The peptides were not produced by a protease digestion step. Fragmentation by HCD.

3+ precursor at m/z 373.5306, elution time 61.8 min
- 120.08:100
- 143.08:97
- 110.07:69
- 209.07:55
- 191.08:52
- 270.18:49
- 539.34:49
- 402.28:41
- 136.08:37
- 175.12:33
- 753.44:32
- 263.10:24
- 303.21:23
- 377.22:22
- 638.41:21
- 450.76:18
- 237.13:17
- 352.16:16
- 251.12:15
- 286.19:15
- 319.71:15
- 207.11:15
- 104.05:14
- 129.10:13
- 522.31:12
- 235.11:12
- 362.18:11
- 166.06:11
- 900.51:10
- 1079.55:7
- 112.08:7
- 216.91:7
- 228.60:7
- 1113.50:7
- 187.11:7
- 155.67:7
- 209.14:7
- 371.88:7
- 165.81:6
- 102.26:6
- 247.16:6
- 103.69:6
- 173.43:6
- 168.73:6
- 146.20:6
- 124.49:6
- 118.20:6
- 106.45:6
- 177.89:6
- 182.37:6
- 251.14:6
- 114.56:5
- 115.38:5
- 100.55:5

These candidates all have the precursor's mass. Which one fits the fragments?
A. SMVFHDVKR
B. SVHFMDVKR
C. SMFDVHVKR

C, SMFDVHVKR.

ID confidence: 0.99
Assigned peaks:
120.08 → Imm-F
110.07 → Imm-H
191.08 → a2
270.18 → y4 2+
539.34 → y4
402.28 → y3
175.12 → y1
753.44 → y6
263.10 → internal FD
303.21 → y2
377.22 → y6 2+
638.41 → y5
450.76 → y7 2+
237.13 → internal VH
352.16 → internal DVH
286.19 → y2-NH3
319.71 → y5 2+
104.05 → Imm-M
522.31 → y4-NH3
235.11 → internal FD-CO
900.51 → y7
209.14 → internal VH-CO